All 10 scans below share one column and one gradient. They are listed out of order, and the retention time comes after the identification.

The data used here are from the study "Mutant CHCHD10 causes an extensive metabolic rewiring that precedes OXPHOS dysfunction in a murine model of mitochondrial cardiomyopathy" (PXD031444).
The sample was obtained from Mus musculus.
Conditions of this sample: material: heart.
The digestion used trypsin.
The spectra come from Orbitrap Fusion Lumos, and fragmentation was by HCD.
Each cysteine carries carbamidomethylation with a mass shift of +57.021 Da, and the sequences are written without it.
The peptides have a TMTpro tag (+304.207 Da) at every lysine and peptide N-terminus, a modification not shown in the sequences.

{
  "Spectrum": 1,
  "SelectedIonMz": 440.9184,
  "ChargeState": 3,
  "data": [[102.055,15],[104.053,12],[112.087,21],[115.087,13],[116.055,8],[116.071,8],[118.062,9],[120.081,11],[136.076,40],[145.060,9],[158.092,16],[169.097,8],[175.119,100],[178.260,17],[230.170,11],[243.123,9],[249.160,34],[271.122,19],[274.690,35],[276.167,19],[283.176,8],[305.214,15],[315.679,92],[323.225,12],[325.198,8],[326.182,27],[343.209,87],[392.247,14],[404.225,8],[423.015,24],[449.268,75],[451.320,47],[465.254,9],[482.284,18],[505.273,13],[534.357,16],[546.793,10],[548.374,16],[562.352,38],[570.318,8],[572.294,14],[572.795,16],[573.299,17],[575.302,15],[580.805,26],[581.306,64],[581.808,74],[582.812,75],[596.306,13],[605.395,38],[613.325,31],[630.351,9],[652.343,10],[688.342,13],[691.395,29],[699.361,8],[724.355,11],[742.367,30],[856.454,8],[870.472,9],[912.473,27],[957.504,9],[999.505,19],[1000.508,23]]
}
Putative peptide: SGLEMRPAR [confident, 99%]
Matched peaks: 175.119 -> y1 | 343.209 -> y3 | 630.351 -> y5 | 315.679 -> y5^2 | 465.254 -> y8^2 | 392.247 -> b1 | 449.268 -> b2 | 562.352 -> b3 | 691.395 -> b4 | 158.092 -> y1-17 | 325.198 -> y3-18 | 326.182 -> y3-17 | 482.284 -> y4-17 | 613.325 -> y5-17 | 742.367 -> y6-17 | 912.473 -> y8-17 | 534.357 -> a3 | 169.097 -> PA internal | 102.055 -> imm(E) | 104.053 -> imm(M) | 112.087 -> imm(R-17) | 305.214 -> cleaved tag
Elution time: 19.7 minutes

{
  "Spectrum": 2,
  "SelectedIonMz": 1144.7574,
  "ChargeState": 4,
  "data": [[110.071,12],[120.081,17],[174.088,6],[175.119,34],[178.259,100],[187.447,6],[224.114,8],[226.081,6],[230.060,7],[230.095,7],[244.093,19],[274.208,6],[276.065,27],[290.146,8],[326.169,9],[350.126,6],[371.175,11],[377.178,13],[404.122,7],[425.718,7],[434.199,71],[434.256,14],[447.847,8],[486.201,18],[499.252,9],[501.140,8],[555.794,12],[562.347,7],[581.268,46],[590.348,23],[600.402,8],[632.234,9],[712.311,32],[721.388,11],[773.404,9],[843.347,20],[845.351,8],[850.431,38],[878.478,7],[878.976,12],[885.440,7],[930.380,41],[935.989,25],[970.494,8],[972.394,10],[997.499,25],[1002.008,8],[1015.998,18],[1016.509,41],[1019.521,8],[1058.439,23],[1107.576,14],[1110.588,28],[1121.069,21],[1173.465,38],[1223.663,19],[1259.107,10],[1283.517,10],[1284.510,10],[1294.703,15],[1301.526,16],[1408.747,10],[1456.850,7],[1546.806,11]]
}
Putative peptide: EGVMEFLLANHPLDCPICDQGGECDLQDQSMMFGSDR [confident, 99%]
Matched peaks: 175.119 -> y1 | 290.146 -> y2 | 377.178 -> y3 | 434.199 -> y4 | 581.268 -> y5 | 712.311 -> y6 | 843.347 -> y7 | 930.380 -> y8 | 1058.439 -> y9 | 1173.465 -> y10 | 1301.526 -> y11 | 434.256 -> b1 | 590.348 -> b3 | 721.388 -> b4 | 850.431 -> b5 | 997.499 -> b6 | 1110.588 -> b7 | 1223.663 -> b8 | 1294.703 -> b9 | 1408.747 -> b10 | 773.404 -> b11^2 | 878.478 -> b13^2 | 935.989 -> b14^2 | 1015.998 -> b15^2 | 1121.069 -> b17^2 | 1283.517 -> y11-18 | 1284.510 -> y11-17 | 562.347 -> a3 | 244.093 -> DQ internal | 276.065 -> DC internal | 326.169 -> PLD internal | 371.175 -> CPI internal | 404.122 -> CDQ internal | 486.201 -> PLDC internal | 110.071 -> imm(H) | 120.081 -> imm(F) | 878.976 -> b13^2 isotope
Elution time: 106.8 minutes

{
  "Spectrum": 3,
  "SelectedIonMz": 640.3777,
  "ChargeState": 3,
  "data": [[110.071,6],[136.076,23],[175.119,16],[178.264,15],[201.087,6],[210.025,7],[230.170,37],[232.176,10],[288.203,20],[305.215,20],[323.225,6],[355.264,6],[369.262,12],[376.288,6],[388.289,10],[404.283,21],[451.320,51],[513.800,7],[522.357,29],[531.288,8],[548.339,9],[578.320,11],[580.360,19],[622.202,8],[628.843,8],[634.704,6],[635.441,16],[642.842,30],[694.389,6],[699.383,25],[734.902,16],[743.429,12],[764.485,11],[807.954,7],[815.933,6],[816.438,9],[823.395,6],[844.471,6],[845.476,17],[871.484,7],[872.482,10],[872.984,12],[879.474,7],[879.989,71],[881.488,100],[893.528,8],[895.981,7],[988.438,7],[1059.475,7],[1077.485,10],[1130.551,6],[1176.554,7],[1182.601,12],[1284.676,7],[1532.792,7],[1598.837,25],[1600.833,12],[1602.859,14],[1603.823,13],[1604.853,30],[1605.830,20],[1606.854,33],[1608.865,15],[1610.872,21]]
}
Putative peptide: KCEEELAK [confident, 99%]
Matched peaks: 451.320 -> y1 | 522.357 -> y2 | 635.441 -> y3 | 764.485 -> y4 | 893.528 -> y5 | 1182.601 -> y7 | 369.262 -> b1^2 | 513.800 -> b3^2 | 578.320 -> b4^2 | 1284.676 -> b5 | 642.842 -> b5^2 | 699.383 -> b6^2 | 734.902 -> b7^2 | 634.704 -> parent-17^3 | 305.215 -> cleaved tag
Elution time: 32.1 minutes

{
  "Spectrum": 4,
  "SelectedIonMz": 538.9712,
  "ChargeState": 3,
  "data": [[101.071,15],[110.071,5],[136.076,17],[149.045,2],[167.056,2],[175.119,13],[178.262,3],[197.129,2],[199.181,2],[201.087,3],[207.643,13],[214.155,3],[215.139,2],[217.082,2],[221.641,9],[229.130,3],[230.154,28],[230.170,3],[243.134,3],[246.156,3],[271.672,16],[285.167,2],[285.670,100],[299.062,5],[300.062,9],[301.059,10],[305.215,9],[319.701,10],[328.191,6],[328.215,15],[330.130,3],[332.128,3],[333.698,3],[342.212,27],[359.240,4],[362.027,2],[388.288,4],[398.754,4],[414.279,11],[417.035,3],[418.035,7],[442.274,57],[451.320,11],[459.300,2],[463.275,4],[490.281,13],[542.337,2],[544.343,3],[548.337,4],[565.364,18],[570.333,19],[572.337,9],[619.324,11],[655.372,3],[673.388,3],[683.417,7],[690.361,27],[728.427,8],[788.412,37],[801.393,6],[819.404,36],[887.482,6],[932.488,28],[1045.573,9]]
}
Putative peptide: HQLLEAEMLAR [confident, 99%]
Matched peaks: 175.119 -> y1 | 246.156 -> y2 | 359.240 -> y3 | 490.281 -> y4 | 619.324 -> y5 | 690.361 -> y6 | 819.404 -> y7 | 932.488 -> y8 | 1045.573 -> y9 | 442.274 -> b1 | 221.641 -> b1^2 | 570.333 -> b2 | 285.670 -> b2^2 | 683.417 -> b3 | 342.212 -> b3^2 | 398.754 -> b4^2 | 463.275 -> b5^2 | 229.130 -> y2-17 | 801.393 -> y7-18 | 333.698 -> b3-17^2 | 414.279 -> a1 | 542.337 -> a2 | 201.087 -> EA internal | 215.139 -> LE-28 internal | 243.134 -> LE internal | 330.130 -> EAE internal | 332.128 -> AEM internal | 101.071 -> imm(Q) | 110.071 -> imm(H) | 305.215 -> cleaved tag
Elution time: 52.8 minutes

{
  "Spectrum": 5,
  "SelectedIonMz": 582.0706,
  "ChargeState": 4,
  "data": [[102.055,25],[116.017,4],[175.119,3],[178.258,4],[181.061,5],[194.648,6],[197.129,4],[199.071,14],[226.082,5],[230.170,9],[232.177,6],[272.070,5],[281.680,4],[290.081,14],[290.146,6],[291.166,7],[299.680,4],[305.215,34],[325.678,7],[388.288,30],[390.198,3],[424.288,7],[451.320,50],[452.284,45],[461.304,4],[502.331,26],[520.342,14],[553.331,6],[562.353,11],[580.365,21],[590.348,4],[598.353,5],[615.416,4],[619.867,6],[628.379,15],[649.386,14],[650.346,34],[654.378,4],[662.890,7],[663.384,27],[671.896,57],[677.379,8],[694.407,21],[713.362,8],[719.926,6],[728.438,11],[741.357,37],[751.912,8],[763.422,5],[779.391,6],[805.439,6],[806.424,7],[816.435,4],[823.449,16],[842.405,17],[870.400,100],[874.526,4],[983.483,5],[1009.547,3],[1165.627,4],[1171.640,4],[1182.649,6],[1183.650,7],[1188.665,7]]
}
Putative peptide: FECEISKENEK [confident, 99%]
Matched peaks: 451.320 -> y1 | 580.365 -> y2 | 694.407 -> y3 | 823.449 -> y4 | 628.379 -> y5^2 | 671.896 -> y6^2 | 728.438 -> y7^2 | 452.284 -> b1 | 741.357 -> b3 | 870.400 -> b4 | 983.483 -> b5 | 751.912 -> b7^2 | 816.435 -> b8^2 | 562.353 -> y2-18 | 281.680 -> y2-18^2 | 677.379 -> y3-17 | 805.439 -> y4-18 | 806.424 -> y4-17 | 619.867 -> y5-17^2 | 662.890 -> y6-18^2 | 663.384 -> y6-17^2 | 719.926 -> y7-17^2 | 424.288 -> a1 | 553.331 -> a2 | 713.362 -> a3 | 842.405 -> a4 | 272.070 -> EC-18 internal | 290.081 -> EC internal | 502.331 -> SK-18 internal | 520.342 -> SK internal | 649.386 -> SKE internal | 102.055 -> imm(E) | 305.215 -> cleaved tag
Elution time: 47.2 minutes

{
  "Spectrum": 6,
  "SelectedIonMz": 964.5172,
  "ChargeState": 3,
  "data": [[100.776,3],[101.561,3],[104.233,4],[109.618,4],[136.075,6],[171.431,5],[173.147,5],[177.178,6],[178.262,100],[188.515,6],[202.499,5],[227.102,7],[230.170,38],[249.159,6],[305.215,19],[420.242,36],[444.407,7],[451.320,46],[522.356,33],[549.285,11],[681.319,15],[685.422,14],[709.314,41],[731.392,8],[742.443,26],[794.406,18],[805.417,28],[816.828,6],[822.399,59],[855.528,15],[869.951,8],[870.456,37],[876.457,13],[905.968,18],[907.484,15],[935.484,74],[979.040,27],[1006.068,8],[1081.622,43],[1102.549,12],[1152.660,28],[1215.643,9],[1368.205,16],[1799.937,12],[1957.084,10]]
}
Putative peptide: DECLLPCKDAPELGYAK [confident, 99%]
Matched peaks: 451.320 -> y1 | 522.356 -> y2 | 685.422 -> y3 | 742.443 -> y4 | 855.528 -> y5 | 1081.622 -> y7 | 1152.660 -> y8 | 1957.084 -> y12 | 979.040 -> y12^2 | 420.242 -> b1 | 549.285 -> b2 | 709.314 -> b3 | 822.399 -> b4 | 935.484 -> b5 | 870.456 -> b9^2 | 905.968 -> b10^2 | 681.319 -> a3 | 794.406 -> a4 | 907.484 -> a5 | 227.102 -> PE internal | 805.417 -> PCKD internal | 876.457 -> PCKDA internal | 136.075 -> imm(Y) | 305.215 -> cleaved tag
Elution time: 66.6 minutes

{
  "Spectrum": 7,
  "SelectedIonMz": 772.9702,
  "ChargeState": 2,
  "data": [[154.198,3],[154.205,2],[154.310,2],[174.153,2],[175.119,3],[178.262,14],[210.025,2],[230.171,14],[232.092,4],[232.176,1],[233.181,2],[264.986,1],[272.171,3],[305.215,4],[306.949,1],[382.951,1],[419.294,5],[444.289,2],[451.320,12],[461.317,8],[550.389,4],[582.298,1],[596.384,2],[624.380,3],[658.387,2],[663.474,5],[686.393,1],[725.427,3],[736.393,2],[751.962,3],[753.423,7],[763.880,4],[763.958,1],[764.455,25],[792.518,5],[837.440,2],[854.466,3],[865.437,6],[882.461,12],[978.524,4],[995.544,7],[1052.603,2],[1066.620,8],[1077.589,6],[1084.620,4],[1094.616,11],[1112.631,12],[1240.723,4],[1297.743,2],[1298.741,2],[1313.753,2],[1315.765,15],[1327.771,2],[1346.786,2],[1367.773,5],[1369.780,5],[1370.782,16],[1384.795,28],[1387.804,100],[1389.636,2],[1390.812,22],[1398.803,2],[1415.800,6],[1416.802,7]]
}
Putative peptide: RYEEIVK [confident, 99%]
Matched peaks: 451.320 -> y1 | 550.389 -> y2 | 663.474 -> y3 | 792.518 -> y4 | 1084.620 -> y6 | 461.317 -> b1 | 624.380 -> b2 | 753.423 -> b3 | 882.461 -> b4 | 995.544 -> b5 | 1094.616 -> b6 | 1066.620 -> y6-18 | 736.393 -> b3-17 | 865.437 -> b4-17 | 978.524 -> b5-17 | 1077.589 -> b6-17 | 596.384 -> a2 | 725.427 -> a3 | 854.466 -> a4 | 763.958 -> parent-18^2 | 764.455 -> parent-17^2 | 305.215 -> cleaved tag
Elution time: 35.7 minutes

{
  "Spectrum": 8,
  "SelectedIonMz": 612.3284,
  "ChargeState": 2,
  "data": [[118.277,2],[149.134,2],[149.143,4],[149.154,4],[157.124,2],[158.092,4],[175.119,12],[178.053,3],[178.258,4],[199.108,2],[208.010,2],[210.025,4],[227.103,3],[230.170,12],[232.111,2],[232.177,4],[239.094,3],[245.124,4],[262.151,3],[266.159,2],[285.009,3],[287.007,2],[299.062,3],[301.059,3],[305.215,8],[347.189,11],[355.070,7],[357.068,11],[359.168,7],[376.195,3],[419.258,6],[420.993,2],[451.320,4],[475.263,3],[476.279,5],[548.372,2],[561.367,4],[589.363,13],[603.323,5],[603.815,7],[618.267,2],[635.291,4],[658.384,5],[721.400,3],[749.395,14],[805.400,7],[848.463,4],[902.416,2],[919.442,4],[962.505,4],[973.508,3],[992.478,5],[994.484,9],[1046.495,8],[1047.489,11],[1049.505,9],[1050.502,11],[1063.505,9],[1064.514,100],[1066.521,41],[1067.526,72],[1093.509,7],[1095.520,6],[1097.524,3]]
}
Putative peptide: NGLCVNSR [confident, 99%]
Matched peaks: 175.119 -> y1 | 262.151 -> y2 | 376.195 -> y3 | 475.263 -> y4 | 635.291 -> y5 | 805.400 -> y7 | 419.258 -> b1 | 476.279 -> b2 | 589.363 -> b3 | 749.395 -> b4 | 848.463 -> b5 | 962.505 -> b6 | 158.092 -> y1-17 | 245.124 -> y2-17 | 359.168 -> y3-17 | 618.267 -> y5-17 | 561.367 -> a3 | 721.400 -> a4 | 603.323 -> parent-18^2 | 603.815 -> parent-17^2 | 305.215 -> cleaved tag
Elution time: 19.7 minutes

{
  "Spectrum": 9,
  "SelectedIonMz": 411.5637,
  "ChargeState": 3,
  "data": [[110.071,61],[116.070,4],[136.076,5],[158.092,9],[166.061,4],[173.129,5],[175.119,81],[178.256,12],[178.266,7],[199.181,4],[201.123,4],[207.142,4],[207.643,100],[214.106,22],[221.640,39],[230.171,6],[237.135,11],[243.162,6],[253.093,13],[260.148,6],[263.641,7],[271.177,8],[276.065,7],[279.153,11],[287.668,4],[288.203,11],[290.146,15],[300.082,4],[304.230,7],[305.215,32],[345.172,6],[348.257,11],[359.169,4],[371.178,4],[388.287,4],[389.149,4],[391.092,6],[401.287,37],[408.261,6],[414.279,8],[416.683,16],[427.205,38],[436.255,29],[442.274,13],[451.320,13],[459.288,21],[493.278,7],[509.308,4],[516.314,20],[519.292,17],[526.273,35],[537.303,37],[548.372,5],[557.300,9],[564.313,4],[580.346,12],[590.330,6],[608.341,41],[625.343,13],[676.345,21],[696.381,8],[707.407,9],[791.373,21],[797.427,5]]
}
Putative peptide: MTAVVHDR [confident, 99%]
Matched peaks: 175.119 -> y1 | 290.146 -> y2 | 427.205 -> y3 | 214.106 -> y3^2 | 526.273 -> y4 | 263.641 -> y4^2 | 625.343 -> y5 | 696.381 -> y6 | 797.427 -> y7 | 436.255 -> b1 | 537.303 -> b2 | 608.341 -> b3 | 707.407 -> b4 | 158.092 -> y1-17 | 519.292 -> b2-18 | 590.330 -> b3-18 | 408.261 -> a1 | 509.308 -> a2 | 580.346 -> a3 | 237.135 -> VH internal | 253.093 -> HD internal | 110.071 -> imm(H) | 305.215 -> cleaved tag
Another precursor seems to contribute: HDCDLLR, 3+, precursor 411.55. Ions: 288.203 -> y2 | 401.287 -> y3 | 516.314 -> y4 | 557.300 -> b2 | 676.345 -> y5 | 791.373 -> y6
Elution time: 21.6 minutes

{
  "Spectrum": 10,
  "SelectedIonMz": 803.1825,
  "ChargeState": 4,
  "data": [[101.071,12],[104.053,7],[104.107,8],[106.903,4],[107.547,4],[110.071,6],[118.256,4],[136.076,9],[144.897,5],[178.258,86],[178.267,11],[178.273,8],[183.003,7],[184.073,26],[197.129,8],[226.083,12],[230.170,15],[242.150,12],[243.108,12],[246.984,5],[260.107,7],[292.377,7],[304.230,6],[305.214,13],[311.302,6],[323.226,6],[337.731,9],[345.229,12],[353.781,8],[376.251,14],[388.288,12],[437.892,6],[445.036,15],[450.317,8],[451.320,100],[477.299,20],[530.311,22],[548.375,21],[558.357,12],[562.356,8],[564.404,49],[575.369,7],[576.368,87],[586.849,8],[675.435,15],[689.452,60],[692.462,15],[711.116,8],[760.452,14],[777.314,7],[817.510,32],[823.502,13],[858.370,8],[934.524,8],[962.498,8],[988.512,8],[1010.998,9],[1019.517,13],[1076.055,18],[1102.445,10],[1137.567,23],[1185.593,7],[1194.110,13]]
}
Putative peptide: ATVLQNQLDESQQERNDLMQLK [confident, 99%]
Matched peaks: 451.320 -> y1 | 564.404 -> y2 | 692.462 -> y3 | 823.502 -> y4 | 1019.517 -> y14^2 | 1076.055 -> y15^2 | 376.251 -> b1 | 477.299 -> b2 | 576.368 -> b3 | 689.452 -> b4 | 817.510 -> b5 | 1137.567 -> b17^2 | 1194.110 -> b18^2 | 675.435 -> y3-17 | 1010.998 -> y14-17^2 | 558.357 -> b3-18 | 1185.593 -> b18-17^2 | 548.375 -> a3 | 242.150 -> LQ internal | 243.108 -> QN internal | 260.107 -> MQ internal | 101.071 -> imm(Q) | 104.053 -> imm(M) | 305.214 -> cleaved tag
Elution time: 74.5 minutes